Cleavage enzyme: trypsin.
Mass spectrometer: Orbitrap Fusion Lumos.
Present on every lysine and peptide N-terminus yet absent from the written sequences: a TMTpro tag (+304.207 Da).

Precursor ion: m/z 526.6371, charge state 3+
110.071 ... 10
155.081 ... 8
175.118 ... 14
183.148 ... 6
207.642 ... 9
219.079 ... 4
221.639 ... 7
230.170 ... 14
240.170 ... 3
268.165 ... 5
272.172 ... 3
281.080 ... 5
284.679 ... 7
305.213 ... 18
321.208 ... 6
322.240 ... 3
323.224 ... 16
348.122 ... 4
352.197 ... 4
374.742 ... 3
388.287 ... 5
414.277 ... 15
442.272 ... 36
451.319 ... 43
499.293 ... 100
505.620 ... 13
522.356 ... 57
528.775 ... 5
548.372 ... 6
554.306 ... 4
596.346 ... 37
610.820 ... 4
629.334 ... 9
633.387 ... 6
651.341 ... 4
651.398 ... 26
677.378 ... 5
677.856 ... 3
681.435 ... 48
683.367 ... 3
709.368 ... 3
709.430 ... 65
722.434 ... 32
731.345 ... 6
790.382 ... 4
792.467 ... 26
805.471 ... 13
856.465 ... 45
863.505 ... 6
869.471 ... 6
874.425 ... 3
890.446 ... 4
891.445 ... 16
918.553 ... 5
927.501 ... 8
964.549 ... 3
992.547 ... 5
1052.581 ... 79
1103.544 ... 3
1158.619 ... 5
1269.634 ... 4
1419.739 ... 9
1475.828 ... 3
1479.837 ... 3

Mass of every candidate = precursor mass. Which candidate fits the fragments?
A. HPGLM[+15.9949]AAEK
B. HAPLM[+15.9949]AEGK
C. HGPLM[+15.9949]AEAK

The answer is HGPLM[+15.9949]AEAK, option C.

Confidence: 99%
Identified fragments:
451.319 y1
522.356 y2
651.398 y3
722.434 y4
869.471 y5
442.272 b1
221.639 b1++
499.293 b2
596.346 b3
709.430 b4
856.465 b5
927.501 b6
528.775 b7++
633.387 y3-H2O
805.471 y5-CH4SO
918.553 y6-CH4SO
964.549 y6-H2O
792.467 b5-CH4SO
863.505 b6-CH4SO
992.547 b7-CH4SO
414.277 a1
681.435 a4
155.081 int GP
219.079 int M[+15.9949]A
268.165 int GPL
348.122 int M[+15.9949]AE
110.071 imm H
305.213 cleaved tag